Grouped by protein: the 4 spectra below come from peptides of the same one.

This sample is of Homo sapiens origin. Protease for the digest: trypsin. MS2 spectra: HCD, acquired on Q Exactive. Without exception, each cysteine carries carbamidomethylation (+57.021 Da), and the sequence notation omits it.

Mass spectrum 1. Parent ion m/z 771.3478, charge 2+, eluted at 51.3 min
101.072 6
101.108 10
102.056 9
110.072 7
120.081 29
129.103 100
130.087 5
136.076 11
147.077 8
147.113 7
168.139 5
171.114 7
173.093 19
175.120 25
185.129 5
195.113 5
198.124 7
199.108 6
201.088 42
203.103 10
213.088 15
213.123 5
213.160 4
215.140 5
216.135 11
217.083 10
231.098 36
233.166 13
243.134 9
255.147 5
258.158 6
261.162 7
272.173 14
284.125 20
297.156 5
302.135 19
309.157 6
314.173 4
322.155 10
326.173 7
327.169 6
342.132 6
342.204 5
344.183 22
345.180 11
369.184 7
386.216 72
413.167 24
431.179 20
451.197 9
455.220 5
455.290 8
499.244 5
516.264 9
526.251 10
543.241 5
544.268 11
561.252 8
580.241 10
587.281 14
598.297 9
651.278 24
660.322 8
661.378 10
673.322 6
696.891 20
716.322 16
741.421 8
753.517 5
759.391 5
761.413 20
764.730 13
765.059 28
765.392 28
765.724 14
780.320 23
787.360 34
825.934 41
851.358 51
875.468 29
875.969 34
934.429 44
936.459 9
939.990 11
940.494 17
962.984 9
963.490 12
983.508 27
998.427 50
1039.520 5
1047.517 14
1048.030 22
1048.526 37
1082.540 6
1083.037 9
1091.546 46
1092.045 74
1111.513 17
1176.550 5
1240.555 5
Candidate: AETELFAEAEEM(ox)R
Assignment confidence: 99%
Annotated peaks:
* 851.36 = y7
* 998.43 = y8
* 934.43 = y8-CH4SO
* 201.09 = b2
* 787.36 = y7-CH4SO
* 120.08 = imm F
* 175.12 = y1
* 413.17 = b4-H2O
* 651.28 = y5
* 780.32 = y6
* 344.18 = int(TEL)
* 284.13 = b3-H2O
* 431.18 = b4
* 302.14 = b3
* 173.09 = a2
* 1111.51 = y9
* 716.32 = y6-CH4SO
* 587.28 = y5-CH4SO
* 1047.52 = y9-CH4SO
* 544.27 = b5
* 526.25 = b5-H2O
* 580.24 = y4
* 322.16 = y2
* 516.26 = a5
* 102.06 = imm E
* 451.20 = y3
* 326.17 = int(TEL-H2O)
* 258.16 = y2-CH4SO
* 673.32 = b6-H2O
* 1240.56 = y10
* 1176.55 = y10-CH4SO

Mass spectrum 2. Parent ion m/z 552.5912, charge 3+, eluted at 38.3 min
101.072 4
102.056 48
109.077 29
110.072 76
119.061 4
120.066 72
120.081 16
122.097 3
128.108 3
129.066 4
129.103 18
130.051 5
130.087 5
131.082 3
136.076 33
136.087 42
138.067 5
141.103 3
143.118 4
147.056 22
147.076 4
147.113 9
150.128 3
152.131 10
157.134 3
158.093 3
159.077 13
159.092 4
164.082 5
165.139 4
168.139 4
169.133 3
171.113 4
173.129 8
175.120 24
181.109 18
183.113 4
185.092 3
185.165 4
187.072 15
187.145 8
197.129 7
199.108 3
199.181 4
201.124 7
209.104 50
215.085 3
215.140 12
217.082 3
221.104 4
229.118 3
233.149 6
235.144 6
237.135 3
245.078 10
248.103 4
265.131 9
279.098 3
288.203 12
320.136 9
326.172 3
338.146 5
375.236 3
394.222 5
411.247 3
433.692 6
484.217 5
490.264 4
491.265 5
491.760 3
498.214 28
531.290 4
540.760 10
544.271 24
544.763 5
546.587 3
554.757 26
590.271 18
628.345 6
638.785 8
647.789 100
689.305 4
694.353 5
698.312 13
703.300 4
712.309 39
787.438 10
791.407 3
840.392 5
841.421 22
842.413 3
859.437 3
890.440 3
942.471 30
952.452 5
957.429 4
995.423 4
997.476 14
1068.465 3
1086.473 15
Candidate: HAEQERDELADEIT
Assignment confidence: 99%
Annotated peaks:
* 647.79 = b11++
* 110.07 = imm H
* 120.07 = y1
* 209.10 = b2
* 102.06 = y1-H2O
* 712.31 = b12++
* 498.21 = b8++
* 554.76 = b9++
* 590.27 = b10++
* 181.11 = a2
* 187.07 = int(AD)
* 159.08 = int(AD-CO)
* 215.14 = y2-H2O
* 245.08 = int(DE)
* 320.14 = b3-H2O
* 638.79 = b11-H2O++
* 433.69 = b7++
* 233.15 = y2
* 338.15 = b3
* 703.30 = b12-H2O++
* 101.07 = imm Q
* 995.42 = b8
* 546.59 = precursor-H2O+++
* 217.08 = int(DE-CO)

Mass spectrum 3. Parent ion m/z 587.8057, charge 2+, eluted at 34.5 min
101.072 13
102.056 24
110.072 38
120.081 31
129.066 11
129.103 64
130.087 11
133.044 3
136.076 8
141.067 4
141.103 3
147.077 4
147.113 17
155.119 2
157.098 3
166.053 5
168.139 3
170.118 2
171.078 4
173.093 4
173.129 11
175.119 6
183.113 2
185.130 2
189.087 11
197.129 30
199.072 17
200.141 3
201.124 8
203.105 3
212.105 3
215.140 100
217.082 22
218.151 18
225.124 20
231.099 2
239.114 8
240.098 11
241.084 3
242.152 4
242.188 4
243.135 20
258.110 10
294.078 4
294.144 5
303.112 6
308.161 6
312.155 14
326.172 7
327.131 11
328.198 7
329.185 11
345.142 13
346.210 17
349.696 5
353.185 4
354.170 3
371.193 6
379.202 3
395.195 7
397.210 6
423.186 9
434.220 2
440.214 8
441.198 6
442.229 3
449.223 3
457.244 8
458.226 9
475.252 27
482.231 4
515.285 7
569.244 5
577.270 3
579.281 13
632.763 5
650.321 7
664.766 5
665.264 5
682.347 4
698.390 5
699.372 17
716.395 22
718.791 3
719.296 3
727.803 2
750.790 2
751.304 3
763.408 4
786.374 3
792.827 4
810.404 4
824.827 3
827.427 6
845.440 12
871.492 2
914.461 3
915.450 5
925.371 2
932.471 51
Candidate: ELSEQLEQAK
Assignment confidence: 99%
Annotated peaks:
* 215.14 = a2
* 129.10 = y1-H2O
* 932.47 = y8
* 475.25 = y4
* 102.06 = a1
* 217.08 = int(SE)
* 716.40 = y6
* 225.12 = b2-H2O
* 243.14 = b2
* 218.15 = y2
* 147.11 = y1
* 346.21 = y3
* 199.07 = int(SE-H2O)
* 699.37 = y6-NH3
* 312.16 = b3-H2O
* 101.07 = imm Q
* 345.14 = int(SEQ)
* 845.44 = y7
* 327.13 = int(SEQ-H2O)
* 189.09 = int(SE-CO)
* 130.09 = y1-NH3
* 329.19 = y3-NH3
* 240.10 = int(EQ-H2O)
* 258.11 = int(EQ)
* 458.23 = y4-NH3
* 457.24 = y4-H2O
* 201.12 = y2-NH3
* 328.20 = y3-H2O
* 827.43 = y7-H2O
* 371.19 = int(EQL)
* 441.20 = b4-H2O
* 698.39 = y6-H2O
* 915.45 = y8-NH3
* 349.70 = y6-H2O++
* 353.19 = int(EQL-H2O)
* 242.15 = int(QL)
* 682.35 = b6-H2O
* 914.46 = y8-H2O
* 442.23 = int(LEQA)
* 200.14 = y2-H2O

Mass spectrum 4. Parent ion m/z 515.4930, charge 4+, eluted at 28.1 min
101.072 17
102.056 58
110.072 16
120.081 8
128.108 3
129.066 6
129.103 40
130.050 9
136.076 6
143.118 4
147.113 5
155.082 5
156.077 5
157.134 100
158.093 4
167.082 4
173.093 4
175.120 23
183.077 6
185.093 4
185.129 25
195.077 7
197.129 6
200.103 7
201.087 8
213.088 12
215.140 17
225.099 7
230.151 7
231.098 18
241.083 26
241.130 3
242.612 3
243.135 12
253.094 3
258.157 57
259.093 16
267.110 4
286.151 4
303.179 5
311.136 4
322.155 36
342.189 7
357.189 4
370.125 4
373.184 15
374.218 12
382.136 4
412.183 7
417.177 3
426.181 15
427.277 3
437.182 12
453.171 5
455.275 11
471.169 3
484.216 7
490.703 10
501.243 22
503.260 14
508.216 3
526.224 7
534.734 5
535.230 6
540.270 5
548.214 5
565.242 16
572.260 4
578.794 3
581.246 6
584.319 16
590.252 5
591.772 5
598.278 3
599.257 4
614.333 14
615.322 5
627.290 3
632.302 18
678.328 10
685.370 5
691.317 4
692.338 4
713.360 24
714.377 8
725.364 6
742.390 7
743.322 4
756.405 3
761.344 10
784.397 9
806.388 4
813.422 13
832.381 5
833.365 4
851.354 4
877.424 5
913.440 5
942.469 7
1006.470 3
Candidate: ALEEETKN(deam)HEAQIQDM(ox)R
Assignment confidence: 90%
Annotated peaks:
* 157.13 = a2
* 102.06 = imm E
* 258.16 = y2-CH4SO
* 322.16 = y2
* 185.13 = b2
* 175.12 = y1
* 501.24 = y4-CH4SO
* 101.07 = imm Q
* 110.07 = imm H
* 565.24 = y4
* 373.18 = y3-CH4SO
* 614.33 = y5-CH4SO
* 813.42 = y7-CH4SO
* 437.18 = y3
* 678.33 = y5
* 742.39 = y6-CH4SO
* 942.47 = y8-CH4SO
* 877.42 = y7
* 591.77 = b10++
* 548.21 = y4-NH3
* 158.09 = y1-NH3
* 806.39 = y6
* 382.14 = int(N(deam)HE)
* 572.26 = b5
* 691.32 = b12++
* 1006.47 = y8
* 627.29 = b11++

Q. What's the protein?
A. Myosin-10 (MYH10, P35580).